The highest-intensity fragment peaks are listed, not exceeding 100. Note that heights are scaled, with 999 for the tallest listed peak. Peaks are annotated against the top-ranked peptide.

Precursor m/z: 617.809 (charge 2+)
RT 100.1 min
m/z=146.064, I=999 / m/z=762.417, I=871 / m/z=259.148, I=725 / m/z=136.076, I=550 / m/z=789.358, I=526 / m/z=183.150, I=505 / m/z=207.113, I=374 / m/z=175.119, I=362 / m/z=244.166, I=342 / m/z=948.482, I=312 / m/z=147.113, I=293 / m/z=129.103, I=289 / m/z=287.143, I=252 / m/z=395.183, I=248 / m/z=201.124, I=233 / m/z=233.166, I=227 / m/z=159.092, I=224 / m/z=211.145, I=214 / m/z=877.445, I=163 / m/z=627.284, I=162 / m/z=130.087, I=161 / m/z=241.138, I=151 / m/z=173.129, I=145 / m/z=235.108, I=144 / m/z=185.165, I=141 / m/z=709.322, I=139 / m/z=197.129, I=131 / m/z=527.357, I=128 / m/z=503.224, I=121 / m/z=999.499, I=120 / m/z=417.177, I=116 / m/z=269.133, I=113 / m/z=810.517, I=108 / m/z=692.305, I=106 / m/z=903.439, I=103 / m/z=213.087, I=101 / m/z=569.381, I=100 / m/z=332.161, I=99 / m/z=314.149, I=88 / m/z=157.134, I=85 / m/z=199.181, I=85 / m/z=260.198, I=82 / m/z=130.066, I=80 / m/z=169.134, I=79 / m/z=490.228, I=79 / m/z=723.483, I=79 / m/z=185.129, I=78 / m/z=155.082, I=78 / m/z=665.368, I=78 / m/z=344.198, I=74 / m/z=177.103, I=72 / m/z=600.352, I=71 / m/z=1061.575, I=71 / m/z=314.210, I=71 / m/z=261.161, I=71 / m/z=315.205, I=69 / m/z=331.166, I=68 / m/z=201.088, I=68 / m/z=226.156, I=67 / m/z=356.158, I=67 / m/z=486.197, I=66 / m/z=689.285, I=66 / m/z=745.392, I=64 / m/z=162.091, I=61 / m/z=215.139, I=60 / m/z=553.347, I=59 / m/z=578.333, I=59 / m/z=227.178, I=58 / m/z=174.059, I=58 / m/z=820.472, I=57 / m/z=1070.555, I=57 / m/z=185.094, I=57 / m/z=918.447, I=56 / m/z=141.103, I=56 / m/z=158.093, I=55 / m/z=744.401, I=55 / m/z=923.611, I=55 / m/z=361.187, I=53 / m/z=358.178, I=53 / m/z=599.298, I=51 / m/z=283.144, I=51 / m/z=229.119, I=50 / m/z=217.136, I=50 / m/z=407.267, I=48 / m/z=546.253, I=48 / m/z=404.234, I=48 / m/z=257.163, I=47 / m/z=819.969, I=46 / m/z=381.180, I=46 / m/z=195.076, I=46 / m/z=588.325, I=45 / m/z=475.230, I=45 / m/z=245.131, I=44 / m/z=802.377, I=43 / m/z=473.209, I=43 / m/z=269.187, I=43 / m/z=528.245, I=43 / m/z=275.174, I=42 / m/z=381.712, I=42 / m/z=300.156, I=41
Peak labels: 147.11 [y1 +K] | 260.20 [y2 +I] | 407.27 [y3 +F] | 578.33 [y5 +GN] | 665.37 [y6 +S] | 762.42 [y7 +P] | 381.71 [y7++] | 877.45 [y8 +D] | 948.48 [y9 +A] | 1061.58 [y10 +L] | 174.06 [b1 +(ac)-M] | 287.14 [b2 +L] | 358.18 [b3 +A] | 473.21 [b4 +D] | 129.10 [y1-H2O] | 130.09 [y1-NH3] | 744.40 [y7-H2O] | 745.39 [y7-NH3] | 269.13 [b2-H2O] | 146.06 [a1] | 259.15 [a2] | 300.16 [int(LAD)] | 356.16 [int(PSGN)] | 503.22 [int(PSGNF)]
Ranking:
1. (ac)-MLADPSGNFIK - 85%
2. none of these - 15%
Mods: acetylation on the N-terminus | Elemental formula: C55H87N13O17S | Calculated monoisotopic mass: 1233.6064 Da | Intensity explained: 37% | Protein: Peroxiredoxin-5 (732921, Q1HQ45) | Measured neutral mass: 1233.603 Da | Order taken from the database: G7-N8

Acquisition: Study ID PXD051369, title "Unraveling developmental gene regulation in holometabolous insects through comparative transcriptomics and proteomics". The sample derives from Bombyx mori. Sample conditions: material: whole animal; time: pupa, day 3 post-pupation; stage: pupa. Proteins were proteolysed with trypsin. Fragmentation: HCD; instrument: Orbitrap Exploris 480.